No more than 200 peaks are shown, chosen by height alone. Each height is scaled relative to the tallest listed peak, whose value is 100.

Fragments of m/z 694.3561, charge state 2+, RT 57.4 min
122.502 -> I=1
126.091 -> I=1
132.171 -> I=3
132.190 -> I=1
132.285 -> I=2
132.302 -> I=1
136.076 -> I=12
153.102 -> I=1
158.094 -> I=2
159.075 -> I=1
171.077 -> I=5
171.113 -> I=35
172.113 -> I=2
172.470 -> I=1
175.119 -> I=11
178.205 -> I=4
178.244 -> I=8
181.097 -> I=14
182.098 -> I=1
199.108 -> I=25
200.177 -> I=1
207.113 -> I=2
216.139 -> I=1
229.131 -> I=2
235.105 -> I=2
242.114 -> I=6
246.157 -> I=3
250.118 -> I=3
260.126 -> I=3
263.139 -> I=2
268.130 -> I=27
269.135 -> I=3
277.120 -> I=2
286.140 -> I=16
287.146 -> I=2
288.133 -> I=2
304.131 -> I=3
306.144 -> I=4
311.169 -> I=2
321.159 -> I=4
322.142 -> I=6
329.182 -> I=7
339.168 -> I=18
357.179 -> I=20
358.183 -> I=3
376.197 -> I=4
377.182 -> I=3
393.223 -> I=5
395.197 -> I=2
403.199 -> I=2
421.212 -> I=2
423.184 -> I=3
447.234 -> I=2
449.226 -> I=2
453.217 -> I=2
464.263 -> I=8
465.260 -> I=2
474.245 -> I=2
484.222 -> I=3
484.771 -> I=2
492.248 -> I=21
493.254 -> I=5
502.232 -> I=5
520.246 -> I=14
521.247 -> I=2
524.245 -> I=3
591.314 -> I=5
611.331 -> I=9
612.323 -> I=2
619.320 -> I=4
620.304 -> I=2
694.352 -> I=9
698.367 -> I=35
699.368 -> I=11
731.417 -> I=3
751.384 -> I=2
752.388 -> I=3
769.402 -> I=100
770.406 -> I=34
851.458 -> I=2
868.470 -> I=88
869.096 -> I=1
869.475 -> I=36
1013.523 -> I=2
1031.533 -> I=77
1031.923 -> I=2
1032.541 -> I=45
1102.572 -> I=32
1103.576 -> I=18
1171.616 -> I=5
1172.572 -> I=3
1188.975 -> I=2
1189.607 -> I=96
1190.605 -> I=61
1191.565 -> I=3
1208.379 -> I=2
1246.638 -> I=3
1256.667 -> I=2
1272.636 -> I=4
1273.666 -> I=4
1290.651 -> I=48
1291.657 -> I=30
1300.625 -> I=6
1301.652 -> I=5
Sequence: PTSAYVASFAFAR [near certain]
Modified residues: none | Calculated monoisotopic mass: 1386.6932 Da | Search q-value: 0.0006 | Precursor neutral mass: 1386.698 Da | Specificity: one end was not made by the enzyme | Order taken from the database: none
Fragment annotation:
769.402 y7
1189.607 y11
868.470 y8
1031.533 y9
1190.605 y11 isotope
1290.651 y12
1032.541 y9 isotope
869.475 y8 isotope
171.113 a2
698.367 y6
770.406 y7 isotope
1102.572 y10
1291.657 y12 isotope
268.130 b3-H2O
199.108 b2
492.248 a5
357.179 b4
1103.576 y10 isotope
339.168 b4-H2O
286.140 b3
520.246 b5
181.097 b2-H2O
136.076 imm(Y)
175.119 y1
699.368 y6 isotope
694.352 parent^2+
611.331 y5
464.263 y4
329.182 a4
322.142 int. SAY
242.114 int. TSA-H2O
502.232 b5-H2O
493.254 a5 isotope
393.223 y3
1272.636 y12-H2O
306.144 int. ASF
376.197 y3-NH3
1172.572 y11-NH3
304.131 int. SAY-H2O
377.182 int. ASFA
269.135 b3-H2O isotope
358.183 b4 isotope
246.157 y2
260.126 int. TSA
751.384 y7-H2O
521.247 b5 isotope
447.234 y4-NH3
421.212 int. SAYV
1013.523 y9-H2O
229.131 y2-NH3
263.139 int. YV
288.133 int. ASF-H2O
158.094 y1-NH3
453.217 int. SFAF
287.146 b3 isotope
182.098 b2-H2O isotope

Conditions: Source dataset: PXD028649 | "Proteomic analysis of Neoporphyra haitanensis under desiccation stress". The sample analysed here came from Pyropia haitanensis. Recorded for this sample: material: thalli; treatment: hydrated (control). The proteins had been digested by trypsin. Recorded with HCD fragmentation (instrument: Orbitrap Fusion Lumos).